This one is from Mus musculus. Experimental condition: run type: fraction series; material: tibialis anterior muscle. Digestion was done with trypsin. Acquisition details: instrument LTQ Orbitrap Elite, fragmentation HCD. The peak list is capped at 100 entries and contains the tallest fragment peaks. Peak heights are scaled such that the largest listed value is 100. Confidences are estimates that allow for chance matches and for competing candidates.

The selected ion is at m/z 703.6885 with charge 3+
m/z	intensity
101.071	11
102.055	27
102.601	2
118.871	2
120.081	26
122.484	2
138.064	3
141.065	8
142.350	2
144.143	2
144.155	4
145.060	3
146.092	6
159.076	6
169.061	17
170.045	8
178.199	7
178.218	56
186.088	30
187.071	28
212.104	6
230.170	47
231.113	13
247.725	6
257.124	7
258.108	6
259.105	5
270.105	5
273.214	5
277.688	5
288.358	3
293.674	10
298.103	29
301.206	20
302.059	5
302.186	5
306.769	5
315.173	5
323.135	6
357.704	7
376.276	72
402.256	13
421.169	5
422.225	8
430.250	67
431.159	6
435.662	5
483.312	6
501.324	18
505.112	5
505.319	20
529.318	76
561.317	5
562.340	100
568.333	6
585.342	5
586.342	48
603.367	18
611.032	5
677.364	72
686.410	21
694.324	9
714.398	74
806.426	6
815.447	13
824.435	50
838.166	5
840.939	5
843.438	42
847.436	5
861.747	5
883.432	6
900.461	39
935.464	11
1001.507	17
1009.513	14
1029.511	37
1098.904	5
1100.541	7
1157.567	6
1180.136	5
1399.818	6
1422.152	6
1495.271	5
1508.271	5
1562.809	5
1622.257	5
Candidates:
#1 (tmt)-AEVGQEGEAGQFDGEK(tmt) (99%)
Elemental formula: C84[13C]8H143N21[15N]2O33
Calculated mass: 2108.0428 Da
Precursor mass error: +0.4 ppm
Bonds covered: 15 of 15
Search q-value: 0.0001
Neutral mass: 2108.044 Da
Order not shown by the fragments: none
Peak assignments:
y1: 376.276
y2: 505.319
y3: 562.340
y4: 677.364
y5: 824.435
y7: 1009.513
b1: 301.206
b2: 430.250
b3: 529.318
b4: 586.342
b5: 714.398
b6: 843.438
b7: 900.461
b8: 1029.511
b9: 1100.541
b10: 1157.567
y5-H2O: 806.426
y6-NH3: 935.464
b4-H2O: 568.333
b7-NH3: 883.432
a1: 273.214
a2: 402.256
a3: 501.324
a6: 815.447
a8: 1001.507
internal EG-CO: 159.076
internal EG-H2O: 169.061
internal GQ: 186.088
internal EG: 187.071
internal AGQ: 257.124
internal QE: 258.108
Q immonium: 101.071
E immonium: 102.055
F immonium: 120.081
tag ion: 230.170